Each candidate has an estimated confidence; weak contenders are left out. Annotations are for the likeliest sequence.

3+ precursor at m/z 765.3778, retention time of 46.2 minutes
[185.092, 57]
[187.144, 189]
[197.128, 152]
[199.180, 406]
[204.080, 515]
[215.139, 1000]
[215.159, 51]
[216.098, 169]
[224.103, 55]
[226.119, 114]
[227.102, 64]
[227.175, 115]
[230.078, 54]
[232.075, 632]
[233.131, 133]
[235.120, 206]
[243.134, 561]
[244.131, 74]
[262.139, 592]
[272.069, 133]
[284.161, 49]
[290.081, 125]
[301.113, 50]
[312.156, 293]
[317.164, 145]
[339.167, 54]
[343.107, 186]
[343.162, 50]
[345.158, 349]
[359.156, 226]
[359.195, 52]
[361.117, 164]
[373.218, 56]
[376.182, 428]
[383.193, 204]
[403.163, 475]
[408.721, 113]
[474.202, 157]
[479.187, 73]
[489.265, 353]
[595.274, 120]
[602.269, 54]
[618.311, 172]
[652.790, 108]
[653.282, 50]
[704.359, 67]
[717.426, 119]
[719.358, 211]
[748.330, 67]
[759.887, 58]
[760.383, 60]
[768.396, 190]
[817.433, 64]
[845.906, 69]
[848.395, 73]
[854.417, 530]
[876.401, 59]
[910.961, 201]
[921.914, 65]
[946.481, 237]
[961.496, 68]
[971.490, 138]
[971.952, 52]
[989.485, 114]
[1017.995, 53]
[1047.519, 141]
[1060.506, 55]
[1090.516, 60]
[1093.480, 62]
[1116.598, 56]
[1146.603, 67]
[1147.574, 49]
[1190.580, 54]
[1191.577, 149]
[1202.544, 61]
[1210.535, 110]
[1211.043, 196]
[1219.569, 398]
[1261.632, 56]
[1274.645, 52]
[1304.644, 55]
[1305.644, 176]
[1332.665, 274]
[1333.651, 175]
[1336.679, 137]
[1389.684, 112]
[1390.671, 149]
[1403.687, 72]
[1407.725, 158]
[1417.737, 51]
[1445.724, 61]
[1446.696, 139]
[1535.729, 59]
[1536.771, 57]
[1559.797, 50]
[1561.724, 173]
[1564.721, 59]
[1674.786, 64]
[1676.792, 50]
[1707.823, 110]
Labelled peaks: {"262.139": "y2 +DK", "376.182": "y3 +N", "489.265": "y4 +L", "618.311": "y5 +E", "719.358": "y6 +T", "1116.598": "y9 +RQL", "1336.679": "y11 +GY", "1407.725": "y12 +A", "704.359": "y12++", "768.396": "y13++ +Q", "1707.823": "y15 +GD", "854.417": "y15++", "910.961": "y16++ +I", "946.481": "y17++ +A", "243.134": "b2 +LE", "403.163": "b3 +C(+57.02)", "474.202": "b4 +A", "1676.792": "b15", "244.131": "y2-H2O", "359.156": "y3-NH3", "1261.632": "y10-H2O", "759.887": "y13-NH3++", "845.906": "y15-NH3++", "1017.995": "y18-NH3++", "215.139": "a2", "204.080": "int(C(+57.02)A-CO)", "230.078": "int(ND)", "232.075": "int(C(+57.02)A)", "272.069": "int(EC(+57.02)-H2O)", "290.081": "int(EC(+57.02))", "301.113": "int(GDQ)", "343.107": "int(EC(+57.02)A-H2O)", "343.162": "int(LND)", "345.158": "int(C(+57.02)AI)", "361.117": "int(EC(+57.02)A)", "760.383": "y13-NH3++ isotope"}
Top hit: LEC(+57.02)AIGDQAGYRQLTELNDK
Certainty: high
Also possible: nothing close
Mods: carbamidomethylation on C3
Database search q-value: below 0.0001
Measured neutral mass: 2293.112 Da
Stretches of unproven order: L1-E2, G6-D7, G10-Y11, R12-L14, D19-K20

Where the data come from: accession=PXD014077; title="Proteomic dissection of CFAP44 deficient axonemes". The biological material was derived from Leishmania mexicana MHOM/GT/2001/U1103. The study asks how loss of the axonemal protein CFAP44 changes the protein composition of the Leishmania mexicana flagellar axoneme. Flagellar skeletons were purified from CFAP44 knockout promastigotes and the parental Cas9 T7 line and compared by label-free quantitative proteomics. The peptides result from digestion with trypsin. Instrument: Q Exactive; fragmentation: HCD.